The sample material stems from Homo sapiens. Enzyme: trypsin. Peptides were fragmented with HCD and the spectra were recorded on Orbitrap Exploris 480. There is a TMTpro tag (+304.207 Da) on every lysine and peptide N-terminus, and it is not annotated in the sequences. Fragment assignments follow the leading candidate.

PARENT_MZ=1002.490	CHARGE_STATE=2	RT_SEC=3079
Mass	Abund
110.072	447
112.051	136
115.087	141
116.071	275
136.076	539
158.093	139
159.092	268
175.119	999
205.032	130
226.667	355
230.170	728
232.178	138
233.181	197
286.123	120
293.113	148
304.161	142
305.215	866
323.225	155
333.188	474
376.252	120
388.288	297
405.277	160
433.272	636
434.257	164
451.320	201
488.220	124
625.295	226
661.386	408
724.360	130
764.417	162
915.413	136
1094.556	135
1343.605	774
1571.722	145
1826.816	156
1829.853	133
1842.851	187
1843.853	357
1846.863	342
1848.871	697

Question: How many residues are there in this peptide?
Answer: 14 residues long.

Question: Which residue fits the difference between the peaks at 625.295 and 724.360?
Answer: The residue mass of valine (V) is 99.068, which matches the gap of 99.065.

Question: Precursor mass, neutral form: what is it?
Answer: Neutral mass = 2 × (m/z − 1.00728) = 2002.965 Da.

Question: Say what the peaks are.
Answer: 175.119 y1 +R, 333.188 y3 +TG, 625.295 y5 +YE, 724.360 y6 +V, 1343.605 y11, 1571.722 y13 +LD, 433.272 b1 +Q, 661.386 b3 +LD, 1094.556 b7, 1829.853 b13, 158.093 y1-NH3, 405.277 a1, 293.113 int YE, 488.220 int LDMQ, 136.076 immonium Y, 159.092 immonium W, 305.215 intact tag

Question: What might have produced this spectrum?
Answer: QLDMQSSWVYETGR, very high

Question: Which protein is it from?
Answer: Zinc finger CCCH domain-containing protein 14 (ZC3H14, Q6PJT7), residues 246 to 259.